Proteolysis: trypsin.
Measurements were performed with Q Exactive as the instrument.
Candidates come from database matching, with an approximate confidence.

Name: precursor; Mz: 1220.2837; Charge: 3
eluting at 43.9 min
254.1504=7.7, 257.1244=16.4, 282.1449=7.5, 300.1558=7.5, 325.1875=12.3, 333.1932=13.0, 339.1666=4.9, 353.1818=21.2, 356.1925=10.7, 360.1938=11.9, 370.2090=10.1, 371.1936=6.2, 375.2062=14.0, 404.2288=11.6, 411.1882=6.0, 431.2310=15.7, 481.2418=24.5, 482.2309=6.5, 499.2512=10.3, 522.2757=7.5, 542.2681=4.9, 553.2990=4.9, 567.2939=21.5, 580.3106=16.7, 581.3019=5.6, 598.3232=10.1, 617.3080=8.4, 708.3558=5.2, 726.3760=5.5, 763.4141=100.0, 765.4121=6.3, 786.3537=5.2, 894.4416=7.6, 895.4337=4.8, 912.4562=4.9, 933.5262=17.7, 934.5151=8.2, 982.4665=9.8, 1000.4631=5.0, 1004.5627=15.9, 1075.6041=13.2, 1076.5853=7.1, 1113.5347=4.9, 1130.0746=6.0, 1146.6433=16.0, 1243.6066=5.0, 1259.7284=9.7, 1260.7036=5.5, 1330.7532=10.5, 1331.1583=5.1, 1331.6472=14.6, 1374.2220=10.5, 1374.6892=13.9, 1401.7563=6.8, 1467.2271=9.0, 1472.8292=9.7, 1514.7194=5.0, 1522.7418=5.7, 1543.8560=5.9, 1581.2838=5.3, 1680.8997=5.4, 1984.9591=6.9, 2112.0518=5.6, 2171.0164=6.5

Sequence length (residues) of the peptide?
Residues: 35.

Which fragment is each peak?
257.1244 = int(GAQ); 282.1449 = b3-18; 300.1558 = b3; 333.1932 = y2; 353.1818 = b4-18; 356.1925 = int(QVQ); 360.1938 = int(PVY); 370.2090 = int(LGAQ); 371.1936 = b4; 375.2062 = int(NIF); 404.2288 = y3; 431.2310 = int(PVYA); 481.2418 = b5-18; 482.2309 = b5-17; 499.2512 = b5; 567.2939 = y4; 580.3106 = b6-18; 581.3019 = b6-17; 598.3232 = b6; 617.3080 = int(PVYAW); 708.3558 = b7-18; 726.3760 = b7; 763.4141 = y6; 894.4416 = b8-18; 895.4337 = b8-17; 912.4562 = b8; 933.5262 = y8; 982.4665 = b9-17; 1004.5627 = y9; 1075.6041 = y10; 1130.0746 = y22^2+; 1146.6433 = y11; 1259.7284 = y12; 1330.7532 = y13; 1467.2271 = y28^2+; 1472.8292 = y15; 1522.7418 = y29-17^2+; 1543.8560 = y16; 1680.8997 = y17; 2112.0518 = y21

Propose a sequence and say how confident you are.
- ELGAQVQWSSSNIFSTQDHAAAALAAAGIPVYAWK, probability 0.99

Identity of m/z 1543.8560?
m/z 1543.8560, ion y16, the last 16 residues (AAAALAAAGIPVYAWK), charge 1+.

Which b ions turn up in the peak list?
b3, b4, b5, b6, b7 and b8.

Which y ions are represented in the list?
y2, y3, y4, y6, y8, y9, y10, y11, y12, y13, y15, y16, y17, y21, y22 and y28.

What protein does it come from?
Adenosylhomocysteinase (M513_01073, A0A085MXD7), residues 115 to 149.